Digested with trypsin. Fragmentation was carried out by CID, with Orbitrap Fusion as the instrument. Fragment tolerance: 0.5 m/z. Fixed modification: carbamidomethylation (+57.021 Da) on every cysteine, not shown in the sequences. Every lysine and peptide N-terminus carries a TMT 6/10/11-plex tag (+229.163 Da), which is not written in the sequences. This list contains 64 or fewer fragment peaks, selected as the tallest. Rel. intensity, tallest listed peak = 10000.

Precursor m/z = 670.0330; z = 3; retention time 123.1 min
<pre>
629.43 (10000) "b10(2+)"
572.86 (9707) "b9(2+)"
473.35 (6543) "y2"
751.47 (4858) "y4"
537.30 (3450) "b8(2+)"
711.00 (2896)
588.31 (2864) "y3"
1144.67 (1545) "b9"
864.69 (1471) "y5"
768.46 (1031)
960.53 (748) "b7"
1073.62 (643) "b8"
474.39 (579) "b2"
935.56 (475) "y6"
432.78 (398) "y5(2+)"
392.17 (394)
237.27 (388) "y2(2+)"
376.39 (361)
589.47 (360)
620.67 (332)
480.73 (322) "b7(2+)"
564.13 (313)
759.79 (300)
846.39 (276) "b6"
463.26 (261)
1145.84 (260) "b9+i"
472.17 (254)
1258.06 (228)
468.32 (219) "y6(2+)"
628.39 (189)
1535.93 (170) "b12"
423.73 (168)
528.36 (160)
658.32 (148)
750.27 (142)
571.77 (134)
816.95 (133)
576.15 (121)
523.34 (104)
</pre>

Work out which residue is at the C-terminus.
Lysine [K].

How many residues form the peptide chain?
Peptide length = 14 residues.

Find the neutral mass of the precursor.
2007.077 Da [(m/z − 1.00728) × 3].

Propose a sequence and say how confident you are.
1) MLDEGANLAIYDPK - 0.99

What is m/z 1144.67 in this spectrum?
m/z 1144.67 is labelled b9, which refers to the first 9 residues (MLDEGANLA), charge 1+.

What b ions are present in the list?
b2, b6, b7, b8, b9, b10 and b12.